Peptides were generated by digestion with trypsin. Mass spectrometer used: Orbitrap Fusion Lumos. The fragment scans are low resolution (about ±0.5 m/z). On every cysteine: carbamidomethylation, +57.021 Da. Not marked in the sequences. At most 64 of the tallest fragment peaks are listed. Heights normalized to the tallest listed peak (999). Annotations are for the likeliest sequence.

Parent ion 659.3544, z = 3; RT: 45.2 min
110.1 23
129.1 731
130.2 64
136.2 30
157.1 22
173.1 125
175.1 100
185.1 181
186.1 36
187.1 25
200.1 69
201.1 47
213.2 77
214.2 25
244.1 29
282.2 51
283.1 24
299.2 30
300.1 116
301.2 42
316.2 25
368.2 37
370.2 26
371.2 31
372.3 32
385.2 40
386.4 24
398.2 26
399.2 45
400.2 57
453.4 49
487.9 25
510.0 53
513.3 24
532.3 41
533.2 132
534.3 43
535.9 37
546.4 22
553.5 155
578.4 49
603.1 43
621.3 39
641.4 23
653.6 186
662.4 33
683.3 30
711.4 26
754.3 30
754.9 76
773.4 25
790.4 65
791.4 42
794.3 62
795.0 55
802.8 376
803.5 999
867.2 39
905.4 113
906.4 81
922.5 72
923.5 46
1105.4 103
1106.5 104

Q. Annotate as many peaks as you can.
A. 175.1 -> y1 +R | 385.2 -> y3 +PL | 532.3 -> y4 +F | 922.5 -> y8 | 802.8 -> y14++ | 867.2 -> y15++ +K | 173.1 -> b2 +DG | 244.1 -> b3 +A | 372.3 -> b4 +K | 157.1 -> y1-H2O | 368.2 -> y3-NH3 | 905.4 -> y8-NH3 | 110.1 -> immonium H | 906.4 -> y8-NH3 isotope | 923.5 -> y8 isotope

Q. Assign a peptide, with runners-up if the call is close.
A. DGAKPSDLNRPGHVFPLR, probability 99%

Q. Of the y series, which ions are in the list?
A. y1, y3, y4, y8, y14 and y15.

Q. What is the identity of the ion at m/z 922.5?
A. Ion y8 is the peak at m/z 922.5: the last 8 residues (PGHVFPLR), charge 1+.